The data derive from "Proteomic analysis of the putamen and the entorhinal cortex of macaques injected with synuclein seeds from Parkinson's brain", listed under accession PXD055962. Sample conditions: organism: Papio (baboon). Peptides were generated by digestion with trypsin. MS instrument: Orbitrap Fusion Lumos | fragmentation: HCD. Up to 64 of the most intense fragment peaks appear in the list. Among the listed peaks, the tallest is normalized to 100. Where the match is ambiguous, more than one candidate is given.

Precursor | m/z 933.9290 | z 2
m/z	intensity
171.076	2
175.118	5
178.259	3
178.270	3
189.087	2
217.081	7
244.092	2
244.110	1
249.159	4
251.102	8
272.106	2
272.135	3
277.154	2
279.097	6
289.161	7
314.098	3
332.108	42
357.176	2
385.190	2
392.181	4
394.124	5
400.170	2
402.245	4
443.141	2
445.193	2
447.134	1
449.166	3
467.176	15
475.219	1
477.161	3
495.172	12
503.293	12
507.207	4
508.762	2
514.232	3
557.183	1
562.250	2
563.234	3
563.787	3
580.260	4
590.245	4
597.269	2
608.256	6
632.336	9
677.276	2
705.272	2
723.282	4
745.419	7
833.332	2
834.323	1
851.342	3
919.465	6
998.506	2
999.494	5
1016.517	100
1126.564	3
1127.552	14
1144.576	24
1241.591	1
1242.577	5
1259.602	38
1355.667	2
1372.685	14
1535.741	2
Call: TDDYLDQPC[Propionamide]LETINR
Chance of being right: 90%
Mods: propionamide on C9 | Formula: C78H123N21O30S | Calculated mass: 1865.8465 Da | Source protein: Rab GDP dissociation inhibitor (GDI1, A0A2I3NBC2) | Position in protein: 271-285 | Neutral mass: 1865.843 Da | Order taken from the database: T1-D2
Peak identities: 175.118 is y1+ +R | 289.161 is y2+ +N | 402.245 is y3+ +I | 503.293 is y4+ +T | 632.336 is y5+ +E | 745.419 is y6+ +L | 919.465 is y7+ +C[Propionamide] | 1016.517 is y8+ +P | 508.762 is y8++ | 1144.576 is y9+ +Q | 1259.602 is y10+ +D | 1372.685 is y11+ +L | 1535.741 is y12+ +Y | 217.081 is b2+ +TD | 332.108 is b3+ +D | 495.172 is b4+ +Y | 608.256 is b5+ +L | 723.282 is b6+ +D | 851.342 is b7+ +Q | 272.135 is y2-NH3+ | 998.506 is y8-H2O+ | 999.494 is y8-NH3+ | 1126.564 is y9-H2O+ | 1127.552 is y9-NH3+ | 563.787 is y9-H2O++ | 1241.591 is y10-H2O+ | 1242.577 is y10-NH3+ | 1355.667 is y11-NH3+ | 314.098 is b3-H2O+ | 477.161 is b4-H2O+ | 590.245 is b5-H2O+ | 705.272 is b6-H2O+ | 833.332 is b7-H2O+ | 189.087 is a2+ | 467.176 is a4+ | 580.260 is a5+ | 244.092 is internal DQ | 244.110 is internal PC[Propionamide]-CO | 249.159 is internal YL-CO | 251.102 is internal DY-CO | 272.106 is internal PC[Propionamide] | 277.154 is internal YL | 279.097 is internal DY | 357.176 is internal LDQ | 385.190 is internal PC[Propionamide]L | 392.181 is internal DYL | 394.124 is internal DDY | 507.207 is internal DDYL | 514.232 is internal PC[Propionamide]LE